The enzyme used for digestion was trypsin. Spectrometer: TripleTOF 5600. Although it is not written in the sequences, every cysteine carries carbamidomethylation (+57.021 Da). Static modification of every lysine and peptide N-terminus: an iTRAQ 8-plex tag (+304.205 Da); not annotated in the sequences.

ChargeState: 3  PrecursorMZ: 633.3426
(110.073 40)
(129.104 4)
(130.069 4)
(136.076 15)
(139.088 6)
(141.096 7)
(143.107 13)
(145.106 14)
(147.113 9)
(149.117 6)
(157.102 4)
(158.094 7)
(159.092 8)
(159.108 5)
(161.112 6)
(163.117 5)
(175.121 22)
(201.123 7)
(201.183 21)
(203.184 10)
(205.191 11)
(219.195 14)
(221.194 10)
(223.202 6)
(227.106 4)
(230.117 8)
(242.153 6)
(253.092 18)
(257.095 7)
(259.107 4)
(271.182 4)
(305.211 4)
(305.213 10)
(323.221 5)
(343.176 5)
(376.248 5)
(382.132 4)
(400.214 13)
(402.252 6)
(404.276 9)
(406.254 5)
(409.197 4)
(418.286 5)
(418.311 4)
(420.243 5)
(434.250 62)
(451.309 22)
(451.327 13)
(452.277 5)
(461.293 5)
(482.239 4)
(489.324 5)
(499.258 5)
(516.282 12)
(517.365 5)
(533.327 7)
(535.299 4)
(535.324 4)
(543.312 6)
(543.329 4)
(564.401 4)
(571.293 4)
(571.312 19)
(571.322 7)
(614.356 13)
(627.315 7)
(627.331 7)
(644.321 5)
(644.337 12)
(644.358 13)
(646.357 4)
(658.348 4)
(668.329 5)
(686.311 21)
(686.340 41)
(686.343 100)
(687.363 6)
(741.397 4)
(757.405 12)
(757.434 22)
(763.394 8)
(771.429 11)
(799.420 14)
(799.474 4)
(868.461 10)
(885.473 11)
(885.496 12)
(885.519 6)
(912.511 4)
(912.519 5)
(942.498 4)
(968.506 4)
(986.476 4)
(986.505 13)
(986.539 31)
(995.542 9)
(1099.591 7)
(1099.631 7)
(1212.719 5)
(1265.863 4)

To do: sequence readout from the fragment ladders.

Precursor m/z = 633.3426, charge = 3+, neutral mass = 1897.006 Da.

y-ion series, C-terminus onward, starting at 19.018 (water plus a proton):
y1 175.121: +156.103 = R
y3 402.252: +227.131 = a gap, perhaps A + R, or L/I + N, or Q + V
y4 516.282: +114.030 = N
y5 644.358: +128.076 = Q
y6 757.434: +113.076 = L/I
y7 885.496: +128.062 = Q
y8 986.539: +101.043 = T
y9 1099.631: +113.092 = L/I
y10 1212.719: +113.088 = L/I
Last y ion to MH+: 685.29 = a gap, not read here

From the N-terminus, the b series, with one proton (1.007) as its origin:
b1 434.250: +433.243 = E with the terminal +304.21
b2 571.312: +137.062 = H
b3 686.340: +115.028 = D
b4 799.420: +113.080 = L/I
b5 912.511: +113.091 = L/I

Together the steps give EHDLLTQLQN[227.131 Da]R, with each open stretch written as its mass. Read L as L or I.

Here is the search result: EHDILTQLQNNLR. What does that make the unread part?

227.131 Da is NL, whose residues add up to 227.127.
Total: 1897.032 Da calculated, 1897.006 Da from the precursor.

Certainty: 0.90
Interpreted peaks: 110.073 immonium H | 158.094 y(1)-NH3 | 175.121 y(1) | 271.182 y(2)-NH3 | 305.213 whole tag | 400.214 b(4) 2+ | 402.252 y(3) | 406.254 a(1) | 434.250 b(1) | 499.258 y(4)-NH3 | 516.282 y(4) | 543.312 a(2) | 571.312 b(2) | 627.315 y(5)-NH3 | 644.358 y(5) | 658.348 a(3) | 668.329 b(3)-H2O | 686.340 b(3) | 757.434 y(6) | 771.429 a(4) | 799.420 b(4) | 868.461 y(7)-NH3 | 885.496 y(7) | 912.511 b(5) | 986.539 y(8) | 995.542 b(6)-H2O | 1099.631 y(9) | 1212.719 y(10)